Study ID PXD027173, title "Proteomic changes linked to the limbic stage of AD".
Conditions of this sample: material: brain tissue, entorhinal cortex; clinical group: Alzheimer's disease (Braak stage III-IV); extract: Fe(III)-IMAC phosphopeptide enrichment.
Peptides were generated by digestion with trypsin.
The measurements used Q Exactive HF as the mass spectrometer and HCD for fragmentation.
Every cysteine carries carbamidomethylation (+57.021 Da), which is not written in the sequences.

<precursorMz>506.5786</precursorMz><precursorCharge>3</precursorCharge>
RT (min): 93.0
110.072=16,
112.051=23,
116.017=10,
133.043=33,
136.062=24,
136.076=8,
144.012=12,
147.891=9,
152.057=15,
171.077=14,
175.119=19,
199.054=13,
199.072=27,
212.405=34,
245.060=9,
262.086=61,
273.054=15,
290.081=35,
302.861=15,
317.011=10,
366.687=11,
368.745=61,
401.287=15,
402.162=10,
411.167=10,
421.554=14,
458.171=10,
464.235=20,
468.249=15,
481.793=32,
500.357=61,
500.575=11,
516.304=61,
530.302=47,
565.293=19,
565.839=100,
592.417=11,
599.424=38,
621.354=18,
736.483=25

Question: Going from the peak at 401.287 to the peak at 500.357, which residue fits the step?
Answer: The gap comes to 99.070. The residue that fits is valine (V), residue mass 99.068.

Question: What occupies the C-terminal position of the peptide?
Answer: R (arginine).

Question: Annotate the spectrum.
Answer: y1 (175.119), y3 (401.287), y4 (500.357), y5 (599.424), y6 (736.483), y6²⁺ (368.745), y8²⁺ (481.793), y9²⁺ (565.293), b2 (290.081), y9-H3PO4²⁺ (516.304), y10-H3PO4²⁺ (565.839), b4-H3PO4 (458.171), b7-H3PO4²⁺ (411.167), a1 (133.043), a2 (262.086), precursor-H2O³⁺ (500.575), immonium H (110.072)

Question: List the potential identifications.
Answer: CEVS(ph)PEHVVLLR
Est. probability: 99%